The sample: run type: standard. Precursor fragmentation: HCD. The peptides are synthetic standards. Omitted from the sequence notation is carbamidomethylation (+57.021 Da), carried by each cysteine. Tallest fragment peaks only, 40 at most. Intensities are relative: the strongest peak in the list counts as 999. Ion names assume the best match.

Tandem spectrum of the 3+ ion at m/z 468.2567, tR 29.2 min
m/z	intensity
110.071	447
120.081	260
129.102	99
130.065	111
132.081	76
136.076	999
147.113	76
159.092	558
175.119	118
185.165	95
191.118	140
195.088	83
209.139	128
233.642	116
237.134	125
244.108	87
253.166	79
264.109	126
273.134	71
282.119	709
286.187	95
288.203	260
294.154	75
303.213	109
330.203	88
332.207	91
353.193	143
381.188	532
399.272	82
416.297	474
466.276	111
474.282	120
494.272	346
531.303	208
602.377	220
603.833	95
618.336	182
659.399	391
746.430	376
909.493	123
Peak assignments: y1 (147.113), y2 (303.213), y3 (416.297), y4 (602.377), y5 (659.399), y5^2+ (330.203), y6 (746.430), y7 (909.493), b3 (282.119), b4 (381.188), b5 (494.272), y1-H2O (129.102), y2-NH3 (286.187), y3-NH3 (399.272), b3-H2O (264.109), a4 (353.193), a5 (466.276), GH internal (195.088), HV-CO internal (209.139), HV internal (237.134), GW internal (244.108), GHV internal (294.154), immonium H (110.071), immonium Y (136.076), immonium W (159.092)
Interpretation: SGHVLYSGWLRK
Conf.: 99%
Modified residues: none; Precursor error: -2.5 ppm; Backbone bonds with an ion: 9 of 11; Precursor neutral mass: 1401.748 Da